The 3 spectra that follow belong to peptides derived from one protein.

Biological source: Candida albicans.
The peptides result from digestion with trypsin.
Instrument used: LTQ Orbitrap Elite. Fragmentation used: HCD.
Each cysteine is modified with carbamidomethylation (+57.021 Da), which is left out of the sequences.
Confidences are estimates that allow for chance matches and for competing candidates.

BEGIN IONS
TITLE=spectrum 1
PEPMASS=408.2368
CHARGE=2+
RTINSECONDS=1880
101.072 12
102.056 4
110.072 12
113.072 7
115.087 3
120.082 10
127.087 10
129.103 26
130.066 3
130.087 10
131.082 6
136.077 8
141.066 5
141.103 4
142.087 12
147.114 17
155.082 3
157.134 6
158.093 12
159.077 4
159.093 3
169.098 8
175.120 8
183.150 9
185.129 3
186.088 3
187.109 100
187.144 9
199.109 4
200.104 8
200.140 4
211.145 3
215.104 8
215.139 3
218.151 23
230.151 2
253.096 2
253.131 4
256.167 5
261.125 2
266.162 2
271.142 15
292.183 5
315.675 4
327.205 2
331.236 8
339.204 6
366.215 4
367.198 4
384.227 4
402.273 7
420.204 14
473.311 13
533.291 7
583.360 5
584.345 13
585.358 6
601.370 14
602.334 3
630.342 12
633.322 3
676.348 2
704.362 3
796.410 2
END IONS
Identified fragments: 147.11 (y1) | 218.15 (y2) | 331.24 (y3) | 402.27 (y4) | 473.31 (y5) | 601.37 (y6) | 215.10 (b2) | 129.10 (y1-H2O) | 130.09 (y1-NH3) | 200.14 (y2-H2O) | 584.35 (y6-NH3) | 187.11 (a2) | 256.17 (int(AAI)) | 271.14 (int(QAA)) | 327.21 (int(AAIA)) | 384.23 (int(QAAI)) | 101.07 (imm(Q))
Top candidate: DVQAAIAK
Confidence in the match: secure, 99%
Other contenders: -

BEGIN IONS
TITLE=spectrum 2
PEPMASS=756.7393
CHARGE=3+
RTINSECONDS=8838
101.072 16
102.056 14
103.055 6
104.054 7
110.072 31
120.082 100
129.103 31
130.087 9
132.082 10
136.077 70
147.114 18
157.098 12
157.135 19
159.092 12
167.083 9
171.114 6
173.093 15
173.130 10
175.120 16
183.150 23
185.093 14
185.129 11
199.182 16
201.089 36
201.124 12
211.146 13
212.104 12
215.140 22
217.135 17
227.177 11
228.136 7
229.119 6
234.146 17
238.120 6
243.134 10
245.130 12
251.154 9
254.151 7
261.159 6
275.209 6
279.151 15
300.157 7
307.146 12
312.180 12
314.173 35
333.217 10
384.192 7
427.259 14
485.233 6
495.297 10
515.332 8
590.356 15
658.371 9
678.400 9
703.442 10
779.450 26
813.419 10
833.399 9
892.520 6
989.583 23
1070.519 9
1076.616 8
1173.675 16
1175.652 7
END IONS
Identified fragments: 175.12 (y1) | 515.33 (y5) | 678.40 (y6) | 779.45 (y7) | 989.58 (y9) | 495.30 (y9^2) | 1076.62 (y10) | 1173.68 (y11) | 185.13 (b2) | 300.16 (b3) | 157.14 (a2) | 228.14 (int(GAV)) | 120.08 (imm(F)) | 136.08 (imm(Y))
Top candidate: ALDSTYSIPFPSPITYGAVIR
Confidence in the match: secure, 99%
Other contenders: -

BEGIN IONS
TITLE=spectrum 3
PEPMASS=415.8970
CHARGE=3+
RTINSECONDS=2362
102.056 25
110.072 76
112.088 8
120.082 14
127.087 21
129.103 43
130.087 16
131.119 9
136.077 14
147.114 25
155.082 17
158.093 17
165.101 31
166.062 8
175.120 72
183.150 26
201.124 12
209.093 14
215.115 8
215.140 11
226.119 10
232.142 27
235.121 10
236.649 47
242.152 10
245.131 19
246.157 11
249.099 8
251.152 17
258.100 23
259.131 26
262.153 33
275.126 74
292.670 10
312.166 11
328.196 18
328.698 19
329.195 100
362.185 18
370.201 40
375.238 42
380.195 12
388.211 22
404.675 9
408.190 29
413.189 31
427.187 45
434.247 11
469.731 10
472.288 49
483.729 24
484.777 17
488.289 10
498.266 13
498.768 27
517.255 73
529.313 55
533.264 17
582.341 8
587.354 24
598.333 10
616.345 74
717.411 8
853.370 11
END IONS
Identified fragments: 175.12 (y1) | 262.15 (y2) | 375.24 (y3) | 472.29 (y4) | 236.65 (y4^2) | 529.31 (y5) | 616.35 (y6) | 275.13 (b2) | 388.21 (b3) | 517.26 (b4) | 259.13 (b4^2) | 158.09 (y1-NH3) | 598.33 (y6-H2O) | 370.20 (b3-H2O) | 127.09 (int(GP-CO)) | 155.08 (int(GP)) | 201.12 (int(IS)) | 251.15 (int(HL)) | 362.19 (int(HLE-H2O)) | 380.20 (int(HLE)) | 102.06 (imm(E)) | 110.07 (imm(H)) | 112.09 (imm(R-NH3))
Top candidate: HHLEISGPISR
Confidence in the match: secure, 99%
Other contenders: -

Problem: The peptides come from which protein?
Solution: NADPH--cytochrome P450 reductase (NCP1, A0A1D8PLR7).

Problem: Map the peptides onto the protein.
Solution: ALDSTYSIPFPSPITYGAVIR (337-357), HHLEISGPISR (358-368), DVQAAIAK (642-649).

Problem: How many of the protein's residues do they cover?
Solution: Coverage 6% (40/680 residues).